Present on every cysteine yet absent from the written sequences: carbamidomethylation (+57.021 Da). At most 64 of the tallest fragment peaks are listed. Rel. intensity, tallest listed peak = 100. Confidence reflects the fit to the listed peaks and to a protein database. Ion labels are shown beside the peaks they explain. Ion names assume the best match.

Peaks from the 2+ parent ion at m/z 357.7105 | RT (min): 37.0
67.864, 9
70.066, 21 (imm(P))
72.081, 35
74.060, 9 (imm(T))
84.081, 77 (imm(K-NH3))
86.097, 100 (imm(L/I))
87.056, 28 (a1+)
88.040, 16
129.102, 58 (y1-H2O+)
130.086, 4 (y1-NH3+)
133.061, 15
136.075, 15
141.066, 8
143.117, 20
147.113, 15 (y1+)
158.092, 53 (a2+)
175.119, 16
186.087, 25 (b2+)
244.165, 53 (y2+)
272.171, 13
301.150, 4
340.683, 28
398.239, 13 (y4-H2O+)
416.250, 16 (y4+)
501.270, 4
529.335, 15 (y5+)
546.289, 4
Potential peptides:
#1 NALATPK	near certain
Modified residues: none; Monoisotopic mass: 713.4072 Da; Error: -1.0 ppm; Organism: Pseudomonas putida; Observed mass: 713.406 Da

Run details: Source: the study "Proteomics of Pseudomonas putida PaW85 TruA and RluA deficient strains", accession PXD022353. Sample: Pseudomonas putida KT2440. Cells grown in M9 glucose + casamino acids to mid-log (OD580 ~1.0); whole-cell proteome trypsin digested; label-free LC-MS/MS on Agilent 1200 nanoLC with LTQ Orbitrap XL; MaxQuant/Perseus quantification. The protease used was trypsin. The measurements were made on LTQ Orbitrap XL.